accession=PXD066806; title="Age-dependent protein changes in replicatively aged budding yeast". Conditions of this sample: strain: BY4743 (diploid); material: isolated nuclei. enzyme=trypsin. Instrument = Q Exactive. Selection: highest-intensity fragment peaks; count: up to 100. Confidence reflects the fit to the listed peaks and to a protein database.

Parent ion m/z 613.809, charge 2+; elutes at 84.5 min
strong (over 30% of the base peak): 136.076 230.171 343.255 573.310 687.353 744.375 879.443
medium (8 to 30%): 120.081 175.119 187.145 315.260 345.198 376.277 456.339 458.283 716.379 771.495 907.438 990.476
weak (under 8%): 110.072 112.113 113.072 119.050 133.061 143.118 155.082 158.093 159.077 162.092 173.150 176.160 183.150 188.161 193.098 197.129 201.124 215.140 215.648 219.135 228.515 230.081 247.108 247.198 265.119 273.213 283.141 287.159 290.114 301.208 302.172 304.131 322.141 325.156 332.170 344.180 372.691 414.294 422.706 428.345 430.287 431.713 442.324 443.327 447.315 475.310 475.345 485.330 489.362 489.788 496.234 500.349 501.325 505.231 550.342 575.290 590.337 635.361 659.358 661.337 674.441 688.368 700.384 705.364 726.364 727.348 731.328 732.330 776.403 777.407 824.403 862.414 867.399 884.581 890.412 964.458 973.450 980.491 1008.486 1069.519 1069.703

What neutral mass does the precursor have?
1225.603 Da, which is the difference m/z − 1.00728 multiplied by 2.

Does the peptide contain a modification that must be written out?
Yes, this peptide carries a TMT 6/10/11-plex tag on the N-terminus.

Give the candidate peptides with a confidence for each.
{"[TMT6plex]-DIDNGYTLS": "99%"}

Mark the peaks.
136.076,imm. Y
187.145,int(TL-CO)
197.129,int(TL-H2O)
201.124,y2-H2O
215.140,int(TL)
219.135,y2
230.171,whole tag
247.108,int(YT-H2O)
265.119,int(YT)
302.172,y3-H2O
304.131,int(GYT-H2O)
322.141,int(GYT)
345.198,b1
430.287,a2
458.283,b2
573.310,b3
659.358,a4
687.353,b4
716.379,a5
726.364,b5-H2O
727.348,b5-NH3
744.375,b5
879.443,a6
890.412,b6-NH3
907.438,b6
980.491,a7
990.476,b7-H2O
1008.486,b7

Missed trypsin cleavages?
The peptide contains none.

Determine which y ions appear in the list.
y2.